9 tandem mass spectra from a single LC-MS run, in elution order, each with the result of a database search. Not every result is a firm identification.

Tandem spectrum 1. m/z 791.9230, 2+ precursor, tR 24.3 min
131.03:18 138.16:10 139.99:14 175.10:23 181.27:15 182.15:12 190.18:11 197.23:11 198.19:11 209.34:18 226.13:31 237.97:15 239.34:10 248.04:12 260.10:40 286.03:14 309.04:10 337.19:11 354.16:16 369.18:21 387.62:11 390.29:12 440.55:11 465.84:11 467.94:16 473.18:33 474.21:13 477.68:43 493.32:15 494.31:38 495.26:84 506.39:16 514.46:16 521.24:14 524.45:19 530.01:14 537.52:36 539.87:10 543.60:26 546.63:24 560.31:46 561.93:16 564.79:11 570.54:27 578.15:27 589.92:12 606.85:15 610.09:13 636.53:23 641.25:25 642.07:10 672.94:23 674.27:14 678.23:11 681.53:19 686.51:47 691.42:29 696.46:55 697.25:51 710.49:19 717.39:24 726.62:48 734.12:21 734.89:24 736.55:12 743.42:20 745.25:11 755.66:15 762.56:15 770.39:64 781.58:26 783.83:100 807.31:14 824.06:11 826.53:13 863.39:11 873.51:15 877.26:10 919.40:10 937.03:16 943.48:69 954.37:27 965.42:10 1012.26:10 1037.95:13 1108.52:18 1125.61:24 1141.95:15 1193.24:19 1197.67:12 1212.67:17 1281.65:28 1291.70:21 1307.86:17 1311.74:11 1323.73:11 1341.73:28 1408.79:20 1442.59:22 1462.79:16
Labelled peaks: nothing assigned
Suggested sequence: unidentified

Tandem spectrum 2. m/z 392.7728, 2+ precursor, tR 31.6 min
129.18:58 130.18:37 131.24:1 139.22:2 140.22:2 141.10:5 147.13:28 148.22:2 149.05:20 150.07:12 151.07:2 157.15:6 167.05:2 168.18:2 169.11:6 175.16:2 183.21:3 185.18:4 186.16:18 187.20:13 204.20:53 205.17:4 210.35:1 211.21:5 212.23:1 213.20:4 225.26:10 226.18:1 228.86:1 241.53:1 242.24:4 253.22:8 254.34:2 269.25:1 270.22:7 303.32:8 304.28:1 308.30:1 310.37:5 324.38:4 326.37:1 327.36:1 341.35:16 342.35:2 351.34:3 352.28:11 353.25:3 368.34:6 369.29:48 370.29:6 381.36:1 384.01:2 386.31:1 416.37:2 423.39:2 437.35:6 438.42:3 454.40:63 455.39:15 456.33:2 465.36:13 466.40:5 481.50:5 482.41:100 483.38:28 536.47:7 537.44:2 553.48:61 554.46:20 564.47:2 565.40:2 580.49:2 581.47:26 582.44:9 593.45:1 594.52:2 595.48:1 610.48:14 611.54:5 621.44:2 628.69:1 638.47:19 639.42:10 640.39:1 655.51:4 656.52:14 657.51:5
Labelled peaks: [(147.13, "y1"), (204.20, "y2"), (303.32, "y3"), (270.22, "b2"), (369.29, "b3"), (482.41, "b4"), (581.47, "b5"), (638.47, "b6"), (186.16, "y2-H2O"), (253.22, "b2-NH3"), (351.34, "b3-H2O"), (352.28, "b3-NH3"), (465.36, "b4-NH3"), (564.47, "b5-NH3"), (129.18, "a1"), (242.24, "a2"), (341.35, "a3"), (610.48, "a6 or y6-H2O"), (353.25, "b3-NH3 isotope"), (370.29, "b3 isotope"), (466.40, "b4-NH3 isotope"), (483.38, "b4 isotope"), (582.44, "b5 isotope"), (639.42, "b6 isotope")]
Suggested sequence: RLVLVGK
Probability correct: 0.90
Share of listed intensity explained: 55%
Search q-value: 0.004
Stretches of unproven order: R1-L2

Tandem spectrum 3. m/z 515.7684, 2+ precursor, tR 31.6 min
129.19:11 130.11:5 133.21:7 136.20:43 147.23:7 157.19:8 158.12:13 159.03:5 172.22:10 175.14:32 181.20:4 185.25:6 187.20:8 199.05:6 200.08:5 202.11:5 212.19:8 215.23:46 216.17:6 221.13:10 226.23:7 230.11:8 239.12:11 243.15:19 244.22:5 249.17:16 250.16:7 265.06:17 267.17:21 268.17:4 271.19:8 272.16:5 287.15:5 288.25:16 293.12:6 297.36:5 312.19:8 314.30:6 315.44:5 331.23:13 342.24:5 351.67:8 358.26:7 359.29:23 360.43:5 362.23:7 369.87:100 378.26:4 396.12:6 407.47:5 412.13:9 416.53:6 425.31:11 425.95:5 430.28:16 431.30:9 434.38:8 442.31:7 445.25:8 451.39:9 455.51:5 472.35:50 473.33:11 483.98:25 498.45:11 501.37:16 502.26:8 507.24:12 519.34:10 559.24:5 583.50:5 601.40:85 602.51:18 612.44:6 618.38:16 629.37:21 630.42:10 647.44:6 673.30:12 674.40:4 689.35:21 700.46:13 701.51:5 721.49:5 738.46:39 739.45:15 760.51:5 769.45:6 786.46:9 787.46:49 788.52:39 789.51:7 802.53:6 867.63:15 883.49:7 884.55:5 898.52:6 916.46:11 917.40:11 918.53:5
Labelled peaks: [(175.14, "y1"), (288.25, "y2"), (359.29, "y3"), (472.35, "y4"), (601.40, "y5"), (738.46, "y6"), (369.87, "y6++"), (867.63, "y7"), (434.38, "y7++"), (293.12, "b2"), (430.28, "b3"), (559.24, "b4"), (157.19, "y1-H2O"), (158.12, "y1-NH3"), (271.19, "y2-NH3"), (342.24, "y3-NH3"), (721.49, "y6-NH3"), (412.13, "b3-H2O"), (265.06, "a2"), (360.43, "y3 isotope"), (473.33, "y4 isotope"), (602.51, "y5 isotope"), (739.45, "y6 isotope")]
Suggested sequence: YEHELALR
Probability correct: 0.98
Share of listed intensity explained: 39%
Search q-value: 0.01
Stretches of unproven order: none

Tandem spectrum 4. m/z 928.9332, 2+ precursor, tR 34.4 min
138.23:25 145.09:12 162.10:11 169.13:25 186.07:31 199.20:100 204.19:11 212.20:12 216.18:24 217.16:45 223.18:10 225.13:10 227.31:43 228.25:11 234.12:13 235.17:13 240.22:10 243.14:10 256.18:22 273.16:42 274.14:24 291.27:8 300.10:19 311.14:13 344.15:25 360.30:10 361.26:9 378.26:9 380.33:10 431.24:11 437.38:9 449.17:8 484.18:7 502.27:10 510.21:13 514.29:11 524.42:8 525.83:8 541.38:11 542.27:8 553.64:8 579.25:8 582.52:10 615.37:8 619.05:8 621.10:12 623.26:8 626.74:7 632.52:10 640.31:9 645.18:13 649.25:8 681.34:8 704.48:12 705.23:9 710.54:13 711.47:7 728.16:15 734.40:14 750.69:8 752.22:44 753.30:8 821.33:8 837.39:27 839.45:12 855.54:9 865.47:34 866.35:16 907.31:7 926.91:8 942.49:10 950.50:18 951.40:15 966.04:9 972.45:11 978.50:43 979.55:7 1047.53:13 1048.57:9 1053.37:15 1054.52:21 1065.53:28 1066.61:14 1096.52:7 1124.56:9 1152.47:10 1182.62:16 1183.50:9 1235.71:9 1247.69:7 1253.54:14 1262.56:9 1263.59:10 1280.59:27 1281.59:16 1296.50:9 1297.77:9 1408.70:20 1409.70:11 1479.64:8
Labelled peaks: nothing assigned
Suggested sequence: unidentified

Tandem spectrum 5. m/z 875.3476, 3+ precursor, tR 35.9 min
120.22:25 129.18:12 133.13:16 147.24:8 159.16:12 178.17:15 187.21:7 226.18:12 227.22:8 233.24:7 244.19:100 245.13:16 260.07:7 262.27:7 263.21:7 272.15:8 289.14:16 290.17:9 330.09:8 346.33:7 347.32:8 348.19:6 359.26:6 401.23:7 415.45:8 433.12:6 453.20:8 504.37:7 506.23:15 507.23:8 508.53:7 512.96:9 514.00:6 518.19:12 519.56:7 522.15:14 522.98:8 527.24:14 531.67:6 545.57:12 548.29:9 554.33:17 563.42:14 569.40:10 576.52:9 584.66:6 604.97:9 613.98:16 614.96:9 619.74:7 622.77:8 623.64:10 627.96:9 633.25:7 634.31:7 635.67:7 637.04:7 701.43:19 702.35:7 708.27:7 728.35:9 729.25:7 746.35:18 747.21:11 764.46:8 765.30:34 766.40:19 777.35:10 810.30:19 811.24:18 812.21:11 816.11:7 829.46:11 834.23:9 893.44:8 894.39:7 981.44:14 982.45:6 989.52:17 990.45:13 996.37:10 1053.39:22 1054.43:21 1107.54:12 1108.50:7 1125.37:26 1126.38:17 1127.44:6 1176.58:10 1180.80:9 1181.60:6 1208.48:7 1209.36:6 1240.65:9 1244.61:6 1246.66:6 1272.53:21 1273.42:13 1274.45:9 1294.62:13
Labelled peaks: [(147.24, "y1"), (244.19, "y2"), (359.26, "y3"), (506.23, "y4"), (708.27, "y6"), (765.30, "y7"), (893.44, "y8"), (1053.39, "y9"), (527.24, "y9++"), (834.23, "b7"), (981.44, "b8"), (1125.37, "b10"), (563.42, "b10++"), (1272.53, "b11"), (226.18, "y2-H2O"), (627.96, "b11-H2O++"), (777.35, "b6 or b14-H2O++"), (120.22, "F immonium"), (766.40, "y7 isotope"), (982.45, "b8 isotope"), (1126.38, "b10 isotope"), (1273.42, "b11 isotope")]
Suggested sequence: SDC(+57.02)EERGM(+15.99)GSFLSVC(+57.02)QGSDM(+15.99)DPK
Probability correct: 0.99
Share of listed intensity explained: 35%
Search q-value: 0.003
Stretches of unproven order: S1-G7, G9-S10, L12-V14, S18-D19

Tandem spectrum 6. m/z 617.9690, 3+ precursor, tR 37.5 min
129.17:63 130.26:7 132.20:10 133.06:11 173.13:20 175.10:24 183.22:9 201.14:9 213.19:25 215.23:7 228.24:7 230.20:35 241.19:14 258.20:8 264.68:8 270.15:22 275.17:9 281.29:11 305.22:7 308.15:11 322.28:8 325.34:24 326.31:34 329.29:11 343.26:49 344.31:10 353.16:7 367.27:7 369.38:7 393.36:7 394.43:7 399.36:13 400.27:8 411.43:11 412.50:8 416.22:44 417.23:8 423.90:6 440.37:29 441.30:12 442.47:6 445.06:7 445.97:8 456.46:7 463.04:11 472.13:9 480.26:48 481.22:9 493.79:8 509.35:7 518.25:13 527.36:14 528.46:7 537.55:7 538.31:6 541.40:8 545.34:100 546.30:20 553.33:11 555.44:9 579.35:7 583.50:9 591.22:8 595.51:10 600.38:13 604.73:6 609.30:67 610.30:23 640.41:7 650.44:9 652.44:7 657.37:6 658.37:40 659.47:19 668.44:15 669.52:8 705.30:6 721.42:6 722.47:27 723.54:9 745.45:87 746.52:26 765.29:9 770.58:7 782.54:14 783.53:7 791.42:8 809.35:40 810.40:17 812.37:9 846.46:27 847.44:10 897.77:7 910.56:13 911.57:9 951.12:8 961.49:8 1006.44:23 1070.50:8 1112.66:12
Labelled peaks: [(175.10, "y1"), (322.28, "y2"), (393.36, "y3"), (480.26, "y4"), (609.30, "y5"), (722.47, "y6"), (809.35, "y7"), (910.56, "y8"), (1070.50, "y9"), (812.37, "y14++"), (230.20, "b2"), (343.26, "b3"), (440.37, "b4"), (555.44, "b5"), (668.44, "b6"), (782.54, "b7"), (705.30, "y6-NH3"), (791.42, "y7-H2O"), (213.19, "b2-NH3"), (650.44, "b6-H2O"), (721.42, "b13-H2O++"), (441.30, "b4 isotope"), (481.22, "y4 isotope"), (610.30, "y5 isotope"), (669.52, "b6 isotope"), (723.54, "y6 isotope"), (783.53, "b7 isotope"), (810.40, "y7 isotope"), (911.57, "y8 isotope")]
Suggested sequence: TKLPDLNC(+57.02)TSIESAM(+15.99)R
Probability correct: 0.99
Share of listed intensity explained: 35%
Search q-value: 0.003
Stretches of unproven order: T1-K2

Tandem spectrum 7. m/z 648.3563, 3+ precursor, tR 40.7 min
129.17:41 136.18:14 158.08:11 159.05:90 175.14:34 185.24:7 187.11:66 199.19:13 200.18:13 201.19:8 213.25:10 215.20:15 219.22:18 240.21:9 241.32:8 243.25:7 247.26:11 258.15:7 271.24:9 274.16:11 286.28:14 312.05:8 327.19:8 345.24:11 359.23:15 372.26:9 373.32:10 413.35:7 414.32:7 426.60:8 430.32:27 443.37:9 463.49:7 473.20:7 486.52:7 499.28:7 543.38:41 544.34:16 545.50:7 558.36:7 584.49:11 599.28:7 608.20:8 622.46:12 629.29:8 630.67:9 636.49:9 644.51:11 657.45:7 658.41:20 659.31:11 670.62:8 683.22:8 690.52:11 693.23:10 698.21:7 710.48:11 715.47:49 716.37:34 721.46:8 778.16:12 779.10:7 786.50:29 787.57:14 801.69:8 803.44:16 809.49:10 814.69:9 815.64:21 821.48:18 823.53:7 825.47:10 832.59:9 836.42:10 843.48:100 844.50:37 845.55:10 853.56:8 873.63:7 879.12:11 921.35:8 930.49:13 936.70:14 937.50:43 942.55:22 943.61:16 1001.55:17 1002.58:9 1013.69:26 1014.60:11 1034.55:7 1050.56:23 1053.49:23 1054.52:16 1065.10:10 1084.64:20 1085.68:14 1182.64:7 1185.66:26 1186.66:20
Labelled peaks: [(175.14, "y1"), (359.23, "y3"), (430.32, "y4"), (543.38, "y5"), (658.41, "y6"), (715.47, "y7"), (786.50, "y8"), (843.48, "y9"), (942.55, "y10"), (1013.69, "y11"), (1084.64, "y12"), (1185.66, "y13"), (657.45, "y14++"), (693.23, "y15++"), (879.12, "y19++"), (187.11, "b2"), (286.28, "b3"), (373.32, "b4"), (930.49, "b10"), (1001.55, "b11"), (158.08, "y1-NH3"), (271.24, "y2-NH3"), (825.47, "y9-H2O"), (159.05, "a2"), (258.15, "a3"), (345.24, "a4"), (544.34, "y5 isotope"), (659.31, "y6 isotope"), (787.57, "y8 isotope"), (844.50, "y9 isotope"), (943.61, "y10 isotope"), (1002.58, "b11 isotope"), (1014.60, "y11 isotope"), (1085.68, "y12 isotope"), (1186.66, "y13 isotope")]
Suggested sequence: SVVSADAKTAAVGAGDIAALR
Probability correct: 0.99
Share of listed intensity explained: 53%
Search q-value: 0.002
Stretches of unproven order: S1-V2, A5-D6, A19-L20

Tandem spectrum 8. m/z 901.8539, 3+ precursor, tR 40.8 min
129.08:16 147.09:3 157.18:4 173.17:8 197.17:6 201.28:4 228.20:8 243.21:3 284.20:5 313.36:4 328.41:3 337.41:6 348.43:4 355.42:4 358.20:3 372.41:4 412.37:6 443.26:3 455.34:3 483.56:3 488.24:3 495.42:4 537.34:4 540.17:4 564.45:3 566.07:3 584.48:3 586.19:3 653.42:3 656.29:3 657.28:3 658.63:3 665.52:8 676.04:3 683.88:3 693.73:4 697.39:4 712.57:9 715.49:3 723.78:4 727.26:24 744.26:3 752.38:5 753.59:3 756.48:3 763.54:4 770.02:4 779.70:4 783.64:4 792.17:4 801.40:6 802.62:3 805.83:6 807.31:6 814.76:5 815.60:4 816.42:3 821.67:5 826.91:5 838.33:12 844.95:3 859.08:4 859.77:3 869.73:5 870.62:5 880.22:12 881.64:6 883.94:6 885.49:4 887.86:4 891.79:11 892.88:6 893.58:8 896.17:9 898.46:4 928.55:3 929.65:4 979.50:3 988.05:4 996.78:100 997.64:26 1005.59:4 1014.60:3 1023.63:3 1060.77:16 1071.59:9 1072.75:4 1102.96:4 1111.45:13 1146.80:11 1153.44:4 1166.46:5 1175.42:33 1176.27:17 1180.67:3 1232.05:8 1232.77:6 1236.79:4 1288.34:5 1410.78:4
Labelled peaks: [(173.17, "y3++"), (756.48, "y7"), (928.55, "y9"), (727.26, "y14++"), (826.91, "y16++"), (891.79, "y17++"), (996.78, "y19++"), (1060.77, "y20++"), (1111.45, "y21++"), (1146.80, "y22++"), (1175.42, "y23++"), (1288.34, "y25++"), (412.37, "b4"), (584.48, "b6"), (712.57, "b7"), (1236.79, "b24++"), (896.17, "prec-H2O+++")]
Suggested sequence: KLIGATKPLEAEPGTIRGDLAINIGR
Probability correct: 0.99
Share of listed intensity explained: 39%
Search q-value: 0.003
Stretches of unproven order: P8-L9, A11-E12, P13-R17, G18-D19, L20-N23, G25-R26

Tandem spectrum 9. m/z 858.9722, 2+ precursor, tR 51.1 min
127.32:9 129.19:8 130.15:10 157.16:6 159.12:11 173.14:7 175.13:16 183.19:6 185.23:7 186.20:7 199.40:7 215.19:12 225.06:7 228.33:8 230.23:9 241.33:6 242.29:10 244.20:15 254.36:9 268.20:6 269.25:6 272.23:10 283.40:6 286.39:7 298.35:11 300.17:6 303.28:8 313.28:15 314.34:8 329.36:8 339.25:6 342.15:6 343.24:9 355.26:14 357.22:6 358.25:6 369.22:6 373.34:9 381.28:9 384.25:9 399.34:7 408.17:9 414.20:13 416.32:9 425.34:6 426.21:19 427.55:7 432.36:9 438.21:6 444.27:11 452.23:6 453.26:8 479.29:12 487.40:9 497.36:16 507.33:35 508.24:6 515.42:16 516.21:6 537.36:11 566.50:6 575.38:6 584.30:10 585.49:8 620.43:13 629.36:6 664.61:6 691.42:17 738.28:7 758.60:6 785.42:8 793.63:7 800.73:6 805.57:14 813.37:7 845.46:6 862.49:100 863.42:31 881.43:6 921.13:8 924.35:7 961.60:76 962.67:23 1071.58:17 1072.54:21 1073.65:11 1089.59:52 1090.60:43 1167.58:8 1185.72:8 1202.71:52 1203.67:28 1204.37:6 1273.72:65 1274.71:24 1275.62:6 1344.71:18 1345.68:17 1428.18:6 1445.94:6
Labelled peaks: nothing assigned
Suggested sequence: none found

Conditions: Material from Synechococcus sp. was analysed. Experimental condition: strain: WH7803; genotype: wild type; medium: ASW medium. The digesting enzyme was trypsin. Tandem mass spectra were obtained on Orbitrap Fusion by means of HCD fragmentation. Low-resolution MS/MS; allow 0.5 m/z on fragment masses.